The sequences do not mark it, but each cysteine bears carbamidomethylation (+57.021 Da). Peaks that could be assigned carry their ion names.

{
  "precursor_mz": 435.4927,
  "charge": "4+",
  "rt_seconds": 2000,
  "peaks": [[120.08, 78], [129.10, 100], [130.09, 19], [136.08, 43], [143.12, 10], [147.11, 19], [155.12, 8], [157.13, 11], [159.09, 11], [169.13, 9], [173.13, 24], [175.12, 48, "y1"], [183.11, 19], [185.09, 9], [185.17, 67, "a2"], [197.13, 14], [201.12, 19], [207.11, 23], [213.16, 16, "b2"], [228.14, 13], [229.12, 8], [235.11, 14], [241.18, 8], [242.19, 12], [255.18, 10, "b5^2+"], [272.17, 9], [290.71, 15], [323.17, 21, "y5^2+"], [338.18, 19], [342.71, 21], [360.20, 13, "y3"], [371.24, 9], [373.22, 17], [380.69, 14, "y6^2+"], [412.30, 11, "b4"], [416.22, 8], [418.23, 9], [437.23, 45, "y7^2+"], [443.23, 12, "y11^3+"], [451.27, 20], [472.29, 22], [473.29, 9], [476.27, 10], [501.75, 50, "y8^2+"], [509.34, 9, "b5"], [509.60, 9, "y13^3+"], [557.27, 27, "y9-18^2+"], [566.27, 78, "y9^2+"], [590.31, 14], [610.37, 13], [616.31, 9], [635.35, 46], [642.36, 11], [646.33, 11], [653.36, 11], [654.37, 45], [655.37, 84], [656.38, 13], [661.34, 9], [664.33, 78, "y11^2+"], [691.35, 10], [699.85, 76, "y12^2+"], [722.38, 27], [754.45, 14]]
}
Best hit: VLKAPVEELDREGQR
Probability correct: 99%
Could also be: none
Mods: none
Elemental formula: C74H127N23O25
Theoretical neutral mass: 1737.9373 Da
Share of listed intensity explained: 38%
Bond coverage: 11 of 14
Measured neutral mass: 1737.942 Da

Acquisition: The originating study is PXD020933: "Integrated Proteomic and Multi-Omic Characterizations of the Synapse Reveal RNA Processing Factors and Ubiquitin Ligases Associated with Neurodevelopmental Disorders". Organisms in this study: Homo sapiens and Mus musculus. Sample details: strain: hiPSC-derived induced neurons; material: induced neurons; time: 3 weeks; extract: postsynaptic density fraction. Peptides were produced with trypsin as the protease. Spectra were recorded on Q Exactive using HCD fragmentation.